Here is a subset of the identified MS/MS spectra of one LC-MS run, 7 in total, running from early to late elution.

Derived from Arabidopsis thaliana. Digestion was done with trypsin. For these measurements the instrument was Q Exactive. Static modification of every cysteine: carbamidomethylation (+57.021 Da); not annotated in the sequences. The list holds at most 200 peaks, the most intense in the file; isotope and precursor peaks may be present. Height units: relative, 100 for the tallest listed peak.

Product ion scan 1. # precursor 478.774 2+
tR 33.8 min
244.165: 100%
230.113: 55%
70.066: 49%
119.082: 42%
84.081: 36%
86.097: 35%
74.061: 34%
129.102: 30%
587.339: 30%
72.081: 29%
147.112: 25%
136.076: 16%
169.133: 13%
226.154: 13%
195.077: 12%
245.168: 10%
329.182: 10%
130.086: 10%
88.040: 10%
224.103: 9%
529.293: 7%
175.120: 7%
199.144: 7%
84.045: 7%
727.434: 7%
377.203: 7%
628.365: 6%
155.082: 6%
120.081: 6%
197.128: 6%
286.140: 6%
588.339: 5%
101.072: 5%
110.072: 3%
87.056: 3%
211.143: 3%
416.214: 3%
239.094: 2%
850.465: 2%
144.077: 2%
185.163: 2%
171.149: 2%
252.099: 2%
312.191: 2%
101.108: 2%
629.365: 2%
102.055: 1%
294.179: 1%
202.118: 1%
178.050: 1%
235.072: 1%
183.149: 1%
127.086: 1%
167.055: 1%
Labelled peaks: y1 at 147.112 | y2 at 244.165 | y4 at 416.214 | y5 at 529.293 | y6 at 628.365 | y7 at 727.434 | b2 at 230.113 | b3 at 329.182 | y1-H2O at 129.102 | y1-NH3 at 130.086 | y2-H2O at 226.154 | a1 at 74.061 | a2 at 202.118 | internal VV-CO at 171.149 | internal VV at 199.144 | internal IGD at 286.140 | immonium P at 70.066 | immonium V at 72.081 | immonium Q-NH3 at 84.045 | immonium K-NH3 at 84.081 | immonium L/I at 86.097 | immonium D at 88.040 | immonium Q at 101.072 | immonium K at 101.108 | y2 isotope at 245.168 | y6 isotope at 629.365
Proposed peptide: TQVVIGDPK [99%]
Modified residues: none; Bonds covered: 6 of 8; Residues the ladder does not order: T1-Q2, G6-D7

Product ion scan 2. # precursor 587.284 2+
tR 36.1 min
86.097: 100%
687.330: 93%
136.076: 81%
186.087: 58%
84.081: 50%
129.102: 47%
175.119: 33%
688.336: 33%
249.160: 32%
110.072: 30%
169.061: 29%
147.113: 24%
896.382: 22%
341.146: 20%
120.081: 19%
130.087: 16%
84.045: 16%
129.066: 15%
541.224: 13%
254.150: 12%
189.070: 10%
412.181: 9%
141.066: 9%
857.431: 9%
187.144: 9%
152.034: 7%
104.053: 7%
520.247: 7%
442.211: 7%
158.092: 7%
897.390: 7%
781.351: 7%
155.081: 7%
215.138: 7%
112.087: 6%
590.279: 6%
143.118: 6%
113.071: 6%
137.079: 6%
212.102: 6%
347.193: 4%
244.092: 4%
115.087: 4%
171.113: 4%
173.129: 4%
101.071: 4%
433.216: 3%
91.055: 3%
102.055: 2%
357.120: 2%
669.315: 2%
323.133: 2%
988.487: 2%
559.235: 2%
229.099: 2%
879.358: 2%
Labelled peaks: y1 at 147.113 | y3 at 347.193 | y6 at 590.279 | y7 at 687.330 | y9 at 857.431 | y10 at 988.487 | b2 at 186.087 | y1-H2O at 129.102 | y1-NH3 at 130.087 | y7-H2O at 669.315 | b2-NH3 at 169.061 | b4-NH3 at 357.120 | a2 at 158.092 | internal GL-CO at 143.118 | internal PG at 155.081 | internal GL at 171.113 | internal MG at 189.070 | internal PGG at 212.102 | internal GGE at 244.092 | internal PGGE at 341.146 | internal PGGEA at 412.181 | internal PGGEAE at 541.224 | immonium E-H2O at 84.045 | immonium K-NH3 at 84.081 | immonium L/I at 86.097 | immonium Q at 101.071 | immonium E at 102.055 | immonium M at 104.053 | y7 isotope at 688.336
Proposed peptide: GQMGLPGGEAEK [99%]
Modified residues: none; Bonds covered: 6 of 11; Residues the ladder does not order: G1-Q2, G4-L5, G7-E9, A10-E11

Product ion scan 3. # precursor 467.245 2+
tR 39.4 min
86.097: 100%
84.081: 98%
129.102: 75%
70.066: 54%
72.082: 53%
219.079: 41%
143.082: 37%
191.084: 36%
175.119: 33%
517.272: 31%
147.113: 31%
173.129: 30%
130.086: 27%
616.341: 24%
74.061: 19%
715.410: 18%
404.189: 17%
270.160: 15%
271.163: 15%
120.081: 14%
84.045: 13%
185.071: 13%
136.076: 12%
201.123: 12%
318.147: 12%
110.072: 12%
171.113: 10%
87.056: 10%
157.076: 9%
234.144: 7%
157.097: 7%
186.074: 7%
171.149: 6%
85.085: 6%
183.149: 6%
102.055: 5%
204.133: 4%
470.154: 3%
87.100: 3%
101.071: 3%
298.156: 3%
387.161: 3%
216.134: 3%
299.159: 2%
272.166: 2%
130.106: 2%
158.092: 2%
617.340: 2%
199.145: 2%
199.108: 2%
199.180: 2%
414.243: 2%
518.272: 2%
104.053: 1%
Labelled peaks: y1 at 175.119 | y4 at 404.189 | y5 at 517.272 | y6 at 616.341 | y7 at 715.410 | b2 at 219.079 | b3 at 318.147 | y1-NH3 at 158.092 | y4-NH3 at 387.161 | a2 at 191.084 | internal IG at 171.113 | internal VV-CO at 171.149 | internal VV at 199.145 | immonium V at 72.082 | immonium L/I at 86.097 | immonium M at 104.053 | immonium L/I isotope at 87.100 | y5 isotope at 518.272 | y6 isotope at 617.340
Proposed peptide: SMVVIGGDR [99%]
Modified residues: none; Bonds covered: 5 of 8; Residues the ladder does not order: S1-M2, G6-D8

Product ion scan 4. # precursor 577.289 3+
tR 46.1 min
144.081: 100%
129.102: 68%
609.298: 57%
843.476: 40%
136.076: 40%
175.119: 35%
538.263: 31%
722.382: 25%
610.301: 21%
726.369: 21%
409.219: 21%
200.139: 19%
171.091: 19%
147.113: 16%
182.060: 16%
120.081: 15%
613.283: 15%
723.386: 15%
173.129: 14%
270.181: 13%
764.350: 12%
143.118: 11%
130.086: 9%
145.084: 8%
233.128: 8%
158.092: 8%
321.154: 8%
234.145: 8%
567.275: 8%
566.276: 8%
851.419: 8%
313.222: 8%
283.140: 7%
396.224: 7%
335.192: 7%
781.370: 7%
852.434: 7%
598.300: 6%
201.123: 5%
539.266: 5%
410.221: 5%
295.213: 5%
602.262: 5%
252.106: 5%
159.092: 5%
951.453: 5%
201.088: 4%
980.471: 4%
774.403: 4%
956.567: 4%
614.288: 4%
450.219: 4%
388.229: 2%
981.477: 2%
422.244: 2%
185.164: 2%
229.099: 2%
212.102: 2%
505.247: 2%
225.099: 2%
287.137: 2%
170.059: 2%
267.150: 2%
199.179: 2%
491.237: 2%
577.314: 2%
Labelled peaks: y1 at 175.119 | y3 at 409.219 | y4 at 538.263 | y5 at 609.298 | y6 at 722.382 | y7 at 851.419 | y8 at 980.471 | y1-NH3 at 158.092 | y2-NH3 at 321.154 | b4-H2O at 491.237 | immonium Y at 136.076 | y3 isotope at 410.221 | y4 isotope at 539.266 | y5 isotope at 610.301 | y6 isotope at 723.386 | y8 isotope at 981.477
Proposed peptide: EKHNLQEELAEAYR [99%]
Modified residues: none; Bonds covered: 7 of 13; Residues the ladder does not order: E1-Q6, A12-Y13

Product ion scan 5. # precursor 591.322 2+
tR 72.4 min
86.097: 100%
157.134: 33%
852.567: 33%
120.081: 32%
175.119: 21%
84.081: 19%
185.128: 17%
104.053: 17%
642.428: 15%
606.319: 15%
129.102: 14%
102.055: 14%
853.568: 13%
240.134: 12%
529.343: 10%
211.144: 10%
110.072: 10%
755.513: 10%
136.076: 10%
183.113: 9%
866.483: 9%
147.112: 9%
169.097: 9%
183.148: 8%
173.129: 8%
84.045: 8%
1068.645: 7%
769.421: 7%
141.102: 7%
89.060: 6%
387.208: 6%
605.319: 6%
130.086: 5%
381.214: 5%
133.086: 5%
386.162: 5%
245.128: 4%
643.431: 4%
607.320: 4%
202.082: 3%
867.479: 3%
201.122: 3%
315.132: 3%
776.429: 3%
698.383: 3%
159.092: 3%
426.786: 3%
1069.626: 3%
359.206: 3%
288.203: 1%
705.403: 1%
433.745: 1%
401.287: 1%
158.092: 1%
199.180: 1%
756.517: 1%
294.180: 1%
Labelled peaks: y1 at 147.112 | y2 at 294.180 | y3 at 381.214 | y6 at 698.383 | y7 at 769.421 | y8 at 866.483 | y8++ at 433.745 | b2 at 185.128 | y1-H2O at 129.102 | y1-NH3 at 130.086 | a2 at 157.134 | internal PA-CO at 141.102 | internal PA at 169.097 | internal PAA at 240.134 | immonium K-NH3 at 84.081 | immonium L/I at 86.097 | immonium M at 104.053 | immonium F at 120.081 | y8 isotope at 867.479
Proposed peptide: AIMPAAFVSFK [99%]
Modified residues: none; Bonds covered: 7 of 10; Residues the ladder does not order: A1-I2, A6-V8

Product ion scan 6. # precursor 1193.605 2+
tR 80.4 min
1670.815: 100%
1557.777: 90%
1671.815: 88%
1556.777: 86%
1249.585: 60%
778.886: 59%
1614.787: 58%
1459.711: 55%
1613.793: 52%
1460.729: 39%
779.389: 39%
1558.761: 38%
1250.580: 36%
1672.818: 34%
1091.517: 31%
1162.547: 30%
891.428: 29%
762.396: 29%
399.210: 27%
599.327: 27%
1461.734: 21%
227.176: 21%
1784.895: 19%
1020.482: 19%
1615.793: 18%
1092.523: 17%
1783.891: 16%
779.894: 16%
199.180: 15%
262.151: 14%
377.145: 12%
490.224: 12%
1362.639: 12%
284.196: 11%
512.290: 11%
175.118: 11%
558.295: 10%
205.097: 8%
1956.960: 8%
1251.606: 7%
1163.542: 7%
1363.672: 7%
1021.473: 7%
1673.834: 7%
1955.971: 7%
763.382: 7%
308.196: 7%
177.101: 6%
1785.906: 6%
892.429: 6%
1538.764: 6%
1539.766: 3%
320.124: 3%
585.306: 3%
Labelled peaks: y1 at 175.118 | y2 at 262.151 | y3 at 399.210 | y4 at 512.290 | y5 at 599.327 | y6 at 762.396 | y7 at 891.428 | y8 at 1020.482 | y9 at 1091.517 | y10 at 1162.547 | y11 at 1249.585 | y12 at 1362.639 | y13 at 1459.711 | y14 at 1556.777 | y14++ at 778.886 | y15 at 1613.793 | y16 at 1670.815 | y17 at 1783.891 | y19 at 1955.971 | b2 at 227.176 | b3 at 284.196 | y14-H2O at 1538.764 | b6-H2O at 585.306 | a2 at 199.180 | internal GF-CO at 177.101 | internal GF at 205.097 | internal PPL at 308.196 | internal FGD at 320.124 | internal GFGD at 377.145 | y14++ isotope at 779.389 | y14++ 2nd isotope at 779.894 | y7 isotope at 892.429 | y9 isotope at 1092.523 | y10 isotope at 1163.542 | y11 isotope at 1250.580 | y14-H2O isotope at 1539.766 | y14 isotope at 1557.777 | y15 isotope at 1614.787 | y15 2nd isotope at 1615.793 | y16 isotope at 1671.815 | y16 2nd isotope at 1672.818 | y16 3rd isotope at 1673.834 | y17 isotope at 1784.895 | y17 2nd isotope at 1785.906 | y19 isotope at 1956.960
Proposed peptide: LLGFGDLGGPPLSAAEEYSLHSR [99%]
Modified residues: none; Bonds covered: 20 of 22; Residues the ladder does not order: G5-D6

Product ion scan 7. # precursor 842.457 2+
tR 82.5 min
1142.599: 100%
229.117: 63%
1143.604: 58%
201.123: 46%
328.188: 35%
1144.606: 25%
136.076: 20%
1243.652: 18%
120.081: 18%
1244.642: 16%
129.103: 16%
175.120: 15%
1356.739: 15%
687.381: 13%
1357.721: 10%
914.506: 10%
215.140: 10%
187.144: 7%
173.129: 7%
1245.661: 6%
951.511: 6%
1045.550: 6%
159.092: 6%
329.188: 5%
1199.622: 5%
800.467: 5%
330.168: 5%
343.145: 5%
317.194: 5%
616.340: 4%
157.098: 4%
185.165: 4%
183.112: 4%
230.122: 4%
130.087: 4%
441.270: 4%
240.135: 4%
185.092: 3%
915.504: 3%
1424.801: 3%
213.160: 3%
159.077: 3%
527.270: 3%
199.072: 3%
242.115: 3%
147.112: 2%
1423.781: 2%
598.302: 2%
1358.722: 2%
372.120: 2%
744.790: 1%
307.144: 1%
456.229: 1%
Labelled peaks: y1 at 175.120 | y3 at 317.194 | y6 at 616.340 | y7 at 687.381 | y8 at 800.467 | y9 at 914.506 | y10 at 1045.550 | y11 at 1142.599 | y12 at 1243.652 | y13 at 1356.739 | b2 at 229.117 | b3 at 328.188 | b4 at 441.270 | a2 at 201.123 | internal LV-CO at 185.165 | internal LT-CO at 187.144 | internal LV at 213.160 | internal LT at 215.140 | internal PMN at 343.145 | internal PMNL at 456.229 | internal PMNLA at 527.270 | internal PMNLAA at 598.302 | b2 isotope at 230.122 | b3 isotope at 329.188 | y9 isotope at 915.504 | y11 isotope at 1143.604 | y11 2nd isotope at 1144.606
Proposed peptide: DLVLTPMNLAAVEAAR [99%]
Modified residues: none; Bonds covered: 11 of 15; Residues the ladder does not order: D1-L2, A11-E13